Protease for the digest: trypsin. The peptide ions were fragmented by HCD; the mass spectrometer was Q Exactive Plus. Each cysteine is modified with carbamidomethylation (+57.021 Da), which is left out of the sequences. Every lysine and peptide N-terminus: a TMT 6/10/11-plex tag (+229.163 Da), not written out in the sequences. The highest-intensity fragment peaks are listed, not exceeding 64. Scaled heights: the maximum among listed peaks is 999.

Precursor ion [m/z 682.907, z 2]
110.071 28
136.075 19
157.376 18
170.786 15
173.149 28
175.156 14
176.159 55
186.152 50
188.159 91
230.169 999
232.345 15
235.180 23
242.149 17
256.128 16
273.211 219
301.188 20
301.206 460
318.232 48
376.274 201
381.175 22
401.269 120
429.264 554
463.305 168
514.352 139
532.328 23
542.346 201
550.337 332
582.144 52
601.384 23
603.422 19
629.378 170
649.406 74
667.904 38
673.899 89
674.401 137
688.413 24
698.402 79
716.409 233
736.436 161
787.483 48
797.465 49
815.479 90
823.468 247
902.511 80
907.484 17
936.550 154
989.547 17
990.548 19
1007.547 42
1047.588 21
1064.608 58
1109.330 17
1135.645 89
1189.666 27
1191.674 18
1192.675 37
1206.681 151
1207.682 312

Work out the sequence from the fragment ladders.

A neutral mass of 1363.799 Da follows from the precursor at m/z 682.907 with charge 2+.

y series, C-terminal end first, starting from the mass of water plus a proton (19.018):
y1 376.274: +357.256 = K(+229.16)
y2 463.305: +87.031 = S
y3 550.337: +87.032 = S
y4 649.406: +99.069 = V
y5 736.436: +87.030 = S
y6 823.468: +87.032 = S
y7 936.550: +113.082 = L/I
y8 1064.608: +128.058 = Q
Delta mass, final y ion to intact peptide (MH+): 300.20 = A with the terminal +229.16

The b ladder begins at 1.007 (a proton) and is read from the N-terminus:
b1 301.206: +300.199 = A with the terminal +229.16
b2 429.264: +128.058 = Q
b3 542.346: +113.082 = L/I
b4 629.378: +87.032 = S
b5 716.409: +87.031 = S
b6 815.479: +99.070 = V
b7 902.511: +87.032 = S
b8 989.547: +87.036 = S
The whole peptide (MH+ - H2O) lies 357.25 above the last b ion, matching K(+229.16)

The peptide assignment is AQLSSVSSK, for which the calculated mass is 1363.808 Da. The steps do not tell L from I, so the letters chosen there are not shown by the ladders.

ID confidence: high
What each peak is: 230.17 is whole tag | 242.15 is internal QL | 273.21 is a1 | 301.21 is b1 | 376.27 is y1 | 401.27 is a2 | 429.26 is b2 | 463.31 is y2 | 514.35 is a3 | 532.33 is y3-H2O | 542.35 is b3 | 550.34 is y3 | 601.38 is a4 | 629.38 is b4 | 649.41 is y4 | 673.90 is precursor-H2O++ | 674.40 is precursor-H2O++ isotope | 688.41 is a5 | 698.40 is b5-H2O | 716.41 is b5 | 736.44 is y5 | 787.48 is a6 | 797.47 is b6-H2O | 815.48 is b6 | 823.47 is y6 | 902.51 is b7 | 936.55 is y7 | 989.55 is b8 | 990.55 is b8 isotope | 1047.59 is y8-NH3 | 1064.61 is y8